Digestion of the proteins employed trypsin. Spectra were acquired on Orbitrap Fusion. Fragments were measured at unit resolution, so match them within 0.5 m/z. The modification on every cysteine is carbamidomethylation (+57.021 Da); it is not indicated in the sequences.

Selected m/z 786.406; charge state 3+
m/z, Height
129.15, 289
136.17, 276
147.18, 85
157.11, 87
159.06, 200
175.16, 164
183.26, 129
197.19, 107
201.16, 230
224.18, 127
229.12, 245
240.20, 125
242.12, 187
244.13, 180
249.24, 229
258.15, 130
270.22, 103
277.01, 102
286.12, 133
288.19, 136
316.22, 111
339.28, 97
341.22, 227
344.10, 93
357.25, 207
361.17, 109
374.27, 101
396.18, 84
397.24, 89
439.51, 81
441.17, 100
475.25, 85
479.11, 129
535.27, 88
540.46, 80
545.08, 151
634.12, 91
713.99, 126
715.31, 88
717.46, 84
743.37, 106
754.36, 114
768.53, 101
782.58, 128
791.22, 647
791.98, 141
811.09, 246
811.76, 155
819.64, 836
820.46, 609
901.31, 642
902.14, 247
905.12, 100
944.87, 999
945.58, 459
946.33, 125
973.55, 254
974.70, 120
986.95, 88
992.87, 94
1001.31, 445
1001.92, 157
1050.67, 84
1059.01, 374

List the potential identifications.
GALDLSYGPGPSLRPQNVSSWR - 99%

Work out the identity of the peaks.
- 175.16: y1
- 361.17: y2
- 535.27: y4
- 973.55: y8
- 713.99: y12++
- 791.22: y14++
- 819.64: y15++
- 901.31: y16++
- 944.87: y17++
- 1001.31: y18++
- 1059.01: y19++
- 129.15: b2
- 242.12: b3
- 357.25: b4
- 224.18: b3-H2O
- 136.17: Y immonium
- 159.06: W immonium
- 974.70: y8 isotope

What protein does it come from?
Proline-rich coiled-coil 2B (Prrc2b, D3ZZ51), residues 189 to 210.

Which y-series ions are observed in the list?
y1, y2, y4, y8, y12, y14, y15, y16, y17, y18 and y19.

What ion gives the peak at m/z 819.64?
The peak at m/z 819.64 is assigned to y15++, which represents the last 15 residues (GPGPSLRPQNVSSWR), charge 2+.

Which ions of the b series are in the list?
b2, b3 and b4.